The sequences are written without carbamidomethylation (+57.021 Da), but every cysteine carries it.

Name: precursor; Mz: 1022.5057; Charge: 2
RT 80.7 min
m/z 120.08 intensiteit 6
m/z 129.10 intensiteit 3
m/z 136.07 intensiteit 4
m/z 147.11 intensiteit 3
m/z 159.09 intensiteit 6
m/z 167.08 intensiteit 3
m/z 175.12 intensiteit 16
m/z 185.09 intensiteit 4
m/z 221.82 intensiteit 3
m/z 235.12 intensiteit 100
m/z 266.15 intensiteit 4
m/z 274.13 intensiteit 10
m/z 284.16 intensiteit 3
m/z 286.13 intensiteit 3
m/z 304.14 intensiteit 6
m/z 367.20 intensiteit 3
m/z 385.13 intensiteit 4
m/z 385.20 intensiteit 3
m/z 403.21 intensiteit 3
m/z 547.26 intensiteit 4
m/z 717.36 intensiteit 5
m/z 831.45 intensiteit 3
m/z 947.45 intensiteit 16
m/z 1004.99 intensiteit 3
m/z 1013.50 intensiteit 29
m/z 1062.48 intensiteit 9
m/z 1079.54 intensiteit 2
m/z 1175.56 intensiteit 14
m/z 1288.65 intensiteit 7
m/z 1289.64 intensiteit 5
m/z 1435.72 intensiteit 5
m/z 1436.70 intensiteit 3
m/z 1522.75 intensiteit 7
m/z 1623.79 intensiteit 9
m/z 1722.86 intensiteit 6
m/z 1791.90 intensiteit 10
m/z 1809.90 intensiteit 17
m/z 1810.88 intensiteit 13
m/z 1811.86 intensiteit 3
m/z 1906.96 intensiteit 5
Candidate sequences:
- HPSVTSFILDTEAVAWDR - almost certain, 99%
PTMs: none
Elemental formula: C92H138N24O29
Calculated mass: 2043.0062 Da
Matched intensity: 82%
Backbone bonds with an ion: 13 of 17
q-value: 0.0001
Organism: Mus musculus
Order taken from the database: T11-E12, A13-V14, A15-D17
Peaks accounted for: 235.12 is b2; 1013.50 is precursor-H2O^2+; 1809.90 is y16; 175.12 is y1; 947.45 is y8; 1175.56 is y10; 1791.90 is y16-H2O; 1062.48 is y9; 1623.79 is y14; 1522.75 is y13; 1288.65 is y11; 159.09 is immonium W; 304.14 is b3-H2O; 1722.86 is y15; 120.08 is immonium F; 1435.72 is y12; 717.36 is y6; 1906.96 is y17; 185.09 is int PS; 266.15 is int PSV-H2O; 547.26 is y4; 167.08 is int PS-H2O; 403.21 is b4-H2O; 284.16 is int PSV; 1079.54 is b10-H2O

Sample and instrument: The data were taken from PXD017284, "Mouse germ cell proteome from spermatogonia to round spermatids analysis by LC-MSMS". Organism(s): Mus musculus. Experimental condition: material: male germ cells; fraction: fraction 2. Digestion was done with trypsin. Acquisition: HCD on Q Exactive HF.